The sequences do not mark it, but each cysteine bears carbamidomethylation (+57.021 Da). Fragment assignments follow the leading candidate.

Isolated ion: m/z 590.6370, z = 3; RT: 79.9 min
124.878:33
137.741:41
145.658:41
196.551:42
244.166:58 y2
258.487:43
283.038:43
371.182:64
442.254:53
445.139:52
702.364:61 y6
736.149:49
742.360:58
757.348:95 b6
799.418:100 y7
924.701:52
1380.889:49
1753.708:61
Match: LTEHEFLTPLEESPK
Estimated confidence: fairly confident, 90%
Alternatives: none
Modifications: none; Chemical formula: C80H124N18O27; Monoisotopic mass: 1768.8883 Da; Precursor mass error: +0.5 ppm; Cleavages seen: 4 of 14; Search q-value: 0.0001; Protein: Rho GDP-dissociation inhibitor 1 (ARHGDIA, A0A671YPH1); Residues: 153-167; Organism: Sparus aurata; Residues whose order the peaks leave open: L1-F6, L7-T8, L10-S13, P14-K15

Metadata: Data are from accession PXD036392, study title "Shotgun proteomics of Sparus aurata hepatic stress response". This one is from Sparus aurata. Experimental condition: material: liver; trial: overcrowding; time: 54 days. Digestion of the proteins employed trypsin. The mass spectrometer was Q Exactive.